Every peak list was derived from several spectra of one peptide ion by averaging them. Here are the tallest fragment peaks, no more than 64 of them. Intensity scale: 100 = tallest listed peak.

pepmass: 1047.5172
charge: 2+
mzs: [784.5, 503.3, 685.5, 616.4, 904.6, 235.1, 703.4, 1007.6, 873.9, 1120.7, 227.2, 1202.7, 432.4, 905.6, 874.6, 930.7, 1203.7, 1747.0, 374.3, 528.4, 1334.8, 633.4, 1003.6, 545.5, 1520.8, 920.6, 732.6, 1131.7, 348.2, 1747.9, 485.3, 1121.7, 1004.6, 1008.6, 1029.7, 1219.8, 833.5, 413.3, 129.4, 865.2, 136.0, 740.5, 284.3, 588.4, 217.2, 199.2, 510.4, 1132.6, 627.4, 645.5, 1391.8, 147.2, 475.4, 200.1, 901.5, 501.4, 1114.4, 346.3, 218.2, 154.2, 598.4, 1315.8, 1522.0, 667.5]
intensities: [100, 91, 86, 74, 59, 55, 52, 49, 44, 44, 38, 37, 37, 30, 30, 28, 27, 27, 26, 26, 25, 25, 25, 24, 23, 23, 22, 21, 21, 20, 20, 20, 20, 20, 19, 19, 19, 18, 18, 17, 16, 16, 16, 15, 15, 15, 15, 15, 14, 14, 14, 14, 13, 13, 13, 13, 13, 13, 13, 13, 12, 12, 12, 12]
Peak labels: y1 = 147.2 | b2-H2O = 217.2 | b2 = 235.1 | b3 = 348.2 | y5 = 501.4 | y6 = 588.4 | y7-H2O = 627.4 | y7 = 645.5 | y8 or y15^2 = 732.6 | y9 = 833.5 | y18^2 = 873.9 | y10 = 920.6 | y19^2 = 930.7 | y11 = 1007.6 | y11 13C = 1008.6 | y12 = 1120.7 | y12 13C = 1121.7 | y13-NH3 = 1202.7 | y13-NH3 13C = 1203.7 | y13 = 1219.8 | y14 = 1334.8 | y16 = 1520.8 | y18 = 1747.0 | y18 13C = 1747.9
ID: SM(ox)LPEGEDVLSSTSGSGLLAK
Posterior probability: 0.99
Mods: oxidation on M2; Cleavages seen: 13 of 20; Order taken from the database: S1-M2, P4-E5, G6-E7, T13-S14, G17-A20

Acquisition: The sample was taken from Zea mays. Fragmentation: HCD. Fragment masses are of low resolution, good to about 0.5 m/z.